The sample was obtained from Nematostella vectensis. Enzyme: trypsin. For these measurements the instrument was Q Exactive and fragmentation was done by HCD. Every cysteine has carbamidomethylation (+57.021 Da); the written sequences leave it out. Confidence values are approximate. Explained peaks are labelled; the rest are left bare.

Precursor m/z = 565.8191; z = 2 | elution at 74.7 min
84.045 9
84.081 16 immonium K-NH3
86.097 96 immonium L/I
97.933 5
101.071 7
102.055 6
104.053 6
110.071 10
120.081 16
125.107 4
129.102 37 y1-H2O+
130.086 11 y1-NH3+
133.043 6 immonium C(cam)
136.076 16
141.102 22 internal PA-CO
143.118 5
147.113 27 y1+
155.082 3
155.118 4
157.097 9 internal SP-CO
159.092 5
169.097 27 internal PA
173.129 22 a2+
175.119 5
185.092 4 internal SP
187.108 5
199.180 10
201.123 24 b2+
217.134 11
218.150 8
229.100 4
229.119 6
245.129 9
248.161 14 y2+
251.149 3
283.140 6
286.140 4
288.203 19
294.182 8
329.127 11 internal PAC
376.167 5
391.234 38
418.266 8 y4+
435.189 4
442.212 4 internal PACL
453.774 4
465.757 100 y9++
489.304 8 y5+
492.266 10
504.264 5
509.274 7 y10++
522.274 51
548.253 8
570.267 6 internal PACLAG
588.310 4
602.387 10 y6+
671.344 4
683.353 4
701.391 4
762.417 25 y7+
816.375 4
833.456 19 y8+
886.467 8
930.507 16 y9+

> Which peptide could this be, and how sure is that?
LSPACLAGITK (90%)

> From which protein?
EF-hand domain-containing protein (NEMVEDRAFT_v1g81972, A7RI54), residues 105 to 115.

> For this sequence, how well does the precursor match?
Theoretical m/z = 565.8155, thus error = +6.3 ppm.

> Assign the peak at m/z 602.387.
It is y6+ at m/z 602.387: the last 6 residues (LAGITK), charge 1+.

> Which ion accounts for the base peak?
m/z 465.757: y9++, the last 9 residues (PACLAGITK), charge 2+.